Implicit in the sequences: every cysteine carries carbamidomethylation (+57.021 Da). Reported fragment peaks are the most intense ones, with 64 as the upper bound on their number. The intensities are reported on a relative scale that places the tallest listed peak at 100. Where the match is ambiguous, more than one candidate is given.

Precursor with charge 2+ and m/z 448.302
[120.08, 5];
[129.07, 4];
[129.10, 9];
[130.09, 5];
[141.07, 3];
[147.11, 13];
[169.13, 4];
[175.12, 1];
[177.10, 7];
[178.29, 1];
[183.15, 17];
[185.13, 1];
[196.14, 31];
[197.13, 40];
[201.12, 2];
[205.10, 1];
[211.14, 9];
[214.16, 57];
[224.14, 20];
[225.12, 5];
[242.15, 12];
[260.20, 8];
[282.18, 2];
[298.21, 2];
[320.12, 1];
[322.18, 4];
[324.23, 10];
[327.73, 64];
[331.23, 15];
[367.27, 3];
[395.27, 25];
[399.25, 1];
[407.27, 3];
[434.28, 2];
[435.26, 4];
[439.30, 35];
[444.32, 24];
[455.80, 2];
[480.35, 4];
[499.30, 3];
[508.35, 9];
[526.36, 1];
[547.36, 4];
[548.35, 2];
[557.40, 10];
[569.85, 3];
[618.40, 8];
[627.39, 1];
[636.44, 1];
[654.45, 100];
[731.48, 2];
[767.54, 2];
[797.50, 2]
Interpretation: QLPILALK
Probability correct: 99%
PTMs: none
Calculated mass: 894.5902 Da
Backbone bonds with an ion: 7 of 7
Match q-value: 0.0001
Matched peaks:
129.10	y1-H2O
130.09	y1-NH3
147.11	y1
183.15	internal LP-CO
185.13	internal LA
211.14	internal LP
214.16	a2
224.14	b2-H2O
225.12	b2-NH3
242.15	b2
260.20	y2
298.21	internal ILA
322.18	b3-NH3
324.23	internal LPI
327.73	y6++
331.23	y3
395.27	internal PILA
434.28	b4-H2O
435.26	b4-NH3
439.30	precursor-H2O++
444.32	y4
508.35	internal PILAL
547.36	b5-H2O
548.35	b5-NH3
557.40	y5
618.40	b6-H2O
654.45	y6
731.48	b7-H2O
767.54	y7

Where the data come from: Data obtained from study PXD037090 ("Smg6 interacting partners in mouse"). This sample is of Mus musculus origin. The sample: material: chromatoid body from testis; genotype: control (Smg6 floxed, Ngn3-Cre negative); extract: DDX4 immunoprecipitation (chromatoid body isolation). Proteolytic enzyme: trypsin. Precursors were fragmented using HCD; instrument: LTQ Orbitrap Elite.